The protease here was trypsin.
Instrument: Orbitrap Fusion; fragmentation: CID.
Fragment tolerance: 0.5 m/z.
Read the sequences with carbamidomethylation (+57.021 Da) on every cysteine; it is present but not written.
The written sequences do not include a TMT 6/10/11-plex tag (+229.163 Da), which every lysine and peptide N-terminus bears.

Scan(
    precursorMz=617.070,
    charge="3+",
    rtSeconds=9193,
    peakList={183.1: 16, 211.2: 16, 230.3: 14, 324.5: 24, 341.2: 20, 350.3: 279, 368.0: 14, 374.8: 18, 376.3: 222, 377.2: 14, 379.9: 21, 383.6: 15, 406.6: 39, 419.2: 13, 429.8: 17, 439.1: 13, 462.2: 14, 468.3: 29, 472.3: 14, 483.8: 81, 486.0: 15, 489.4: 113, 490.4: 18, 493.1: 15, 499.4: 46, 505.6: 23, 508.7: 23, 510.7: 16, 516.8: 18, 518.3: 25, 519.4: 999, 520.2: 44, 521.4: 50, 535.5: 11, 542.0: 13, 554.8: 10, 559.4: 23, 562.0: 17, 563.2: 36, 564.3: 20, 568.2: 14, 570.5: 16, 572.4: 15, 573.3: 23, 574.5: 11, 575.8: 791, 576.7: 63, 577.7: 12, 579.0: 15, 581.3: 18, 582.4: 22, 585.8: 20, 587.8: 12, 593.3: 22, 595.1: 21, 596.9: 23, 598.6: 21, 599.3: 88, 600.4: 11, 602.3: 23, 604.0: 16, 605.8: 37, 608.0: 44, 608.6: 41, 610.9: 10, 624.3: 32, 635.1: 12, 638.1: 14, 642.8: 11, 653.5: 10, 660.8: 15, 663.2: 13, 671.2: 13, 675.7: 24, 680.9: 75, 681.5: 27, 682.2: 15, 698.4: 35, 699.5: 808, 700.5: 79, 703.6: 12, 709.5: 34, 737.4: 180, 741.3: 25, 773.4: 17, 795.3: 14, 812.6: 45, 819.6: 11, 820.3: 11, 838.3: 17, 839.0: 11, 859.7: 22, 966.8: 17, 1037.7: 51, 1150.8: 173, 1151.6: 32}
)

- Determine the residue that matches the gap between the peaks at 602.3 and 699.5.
  The gap amounts to 97.2; the matching residue is proline (P) at residue mass 97.1.

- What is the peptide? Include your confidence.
  GVLPIEQALPLLK
Confidence in the match: secure, 99%

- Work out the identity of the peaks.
  519.4 = b8++, 699.5 = y4, 575.8 = b9++, 350.3 = y4++, 376.3 = y1, 737.4 = b12++, 1150.8 = b9, 489.4 = y2, 483.8 = b7++, 700.5 = y4 iso1, 680.9 = b11++, 1037.7 = b8, 499.4 = b3, 812.6 = y5, 709.5 = b5, 1151.6 = b9 iso1, 624.3 = b10++, 602.3 = y3, 490.4 = y2 iso1, 377.2 = y1 iso1

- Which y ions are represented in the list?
  y1, y2, y3, y4 and y5.